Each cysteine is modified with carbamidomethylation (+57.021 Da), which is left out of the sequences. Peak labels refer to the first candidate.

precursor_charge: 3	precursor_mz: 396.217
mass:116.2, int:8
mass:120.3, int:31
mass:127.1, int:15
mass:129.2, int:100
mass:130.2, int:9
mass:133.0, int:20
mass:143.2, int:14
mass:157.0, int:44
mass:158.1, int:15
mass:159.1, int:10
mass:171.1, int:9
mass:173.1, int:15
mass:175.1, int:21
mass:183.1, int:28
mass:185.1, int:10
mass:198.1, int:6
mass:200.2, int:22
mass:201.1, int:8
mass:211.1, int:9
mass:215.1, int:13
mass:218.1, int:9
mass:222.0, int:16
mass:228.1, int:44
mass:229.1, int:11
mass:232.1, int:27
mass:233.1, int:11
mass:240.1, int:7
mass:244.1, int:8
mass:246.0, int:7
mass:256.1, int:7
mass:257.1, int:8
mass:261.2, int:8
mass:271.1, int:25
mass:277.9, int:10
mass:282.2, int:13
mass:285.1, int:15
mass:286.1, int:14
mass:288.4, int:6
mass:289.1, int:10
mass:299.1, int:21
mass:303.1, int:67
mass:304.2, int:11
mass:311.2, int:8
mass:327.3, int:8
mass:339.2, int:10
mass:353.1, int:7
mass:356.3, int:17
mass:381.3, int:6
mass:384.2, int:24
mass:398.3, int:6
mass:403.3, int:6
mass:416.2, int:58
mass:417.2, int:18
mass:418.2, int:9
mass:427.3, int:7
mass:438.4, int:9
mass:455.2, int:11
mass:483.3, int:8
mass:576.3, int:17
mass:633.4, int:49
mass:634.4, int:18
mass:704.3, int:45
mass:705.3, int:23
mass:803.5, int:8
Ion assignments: y1 (175.1) | y2 (232.1) | y3 (303.1) | y4 (416.2) | y5 (576.3) | y6 (633.4) | y7 (704.3) | y7²⁺ (353.1) | b2 (157.0) | b3 (256.1) | b5 (384.2) | b6 (483.3) | b7²⁺ (277.9) | y4-H2O (398.3) | a3 (228.1) | y3-H2O or a4 (285.1) | y4+i (417.2) | y6+i (634.4) | y7+i (705.3)
Match: GVVGAVAGCLAGR
Posterior probability: 99%
PTMs: only the fixed ones
Elemental formula: C49H87N17O15S
Monoisotopic mass: 1185.6288 Da
Order taken from the database: G1-V2, G4-A5

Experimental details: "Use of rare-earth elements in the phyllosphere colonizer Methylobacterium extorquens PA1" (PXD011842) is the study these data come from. Sample from Methylorubrum extorquens PA1. The protease used was trypsin. Measured on Orbitrap Fusion (HCD). Fragment tolerance: 0.5 m/z.